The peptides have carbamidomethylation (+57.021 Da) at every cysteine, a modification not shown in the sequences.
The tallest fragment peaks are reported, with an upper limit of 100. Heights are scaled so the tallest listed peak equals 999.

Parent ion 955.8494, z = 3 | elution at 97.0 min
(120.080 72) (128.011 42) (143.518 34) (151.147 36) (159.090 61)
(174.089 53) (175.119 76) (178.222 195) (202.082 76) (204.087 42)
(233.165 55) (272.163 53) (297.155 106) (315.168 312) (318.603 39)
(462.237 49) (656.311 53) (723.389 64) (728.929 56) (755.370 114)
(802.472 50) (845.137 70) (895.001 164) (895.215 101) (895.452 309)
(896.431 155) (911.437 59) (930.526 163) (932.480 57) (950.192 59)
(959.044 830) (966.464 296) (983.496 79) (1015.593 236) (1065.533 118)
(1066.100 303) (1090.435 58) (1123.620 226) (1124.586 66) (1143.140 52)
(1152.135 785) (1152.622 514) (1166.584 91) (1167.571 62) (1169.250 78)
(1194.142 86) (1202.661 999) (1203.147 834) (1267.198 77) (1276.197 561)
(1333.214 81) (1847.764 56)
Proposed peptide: NSLFTGDTLGAGQFSFQRPLLVLIDR, 99%
Formula: C130H205N35O38
Monoisotopic mass: 2864.5185 Da
Precursor error: +2.8 ppm
Explained intensity: 58%
Marked peaks:
y1: 175.119
y12^2: 728.929
y13^2: 802.472
y15^2: 895.001
y16^2: 930.526
y17^2: 959.044
y18^2: 1015.593
y19^2: 1066.100
y20^2: 1123.620
y21^2: 1152.135
y22^2: 1202.661
y23^2: 1276.197
b2: 202.082
b3: 315.168
b4: 462.237
y21-18^2: 1143.140
y22-17^2: 1194.142
y23-18^2: 1267.198
b3-18: 297.155
a2: 174.089
int. TLG: 272.163
imm. F: 120.080

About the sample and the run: Protein cleavage by trypsin. MS instrument: Orbitrap Fusion Lumos | fragmentation: HCD.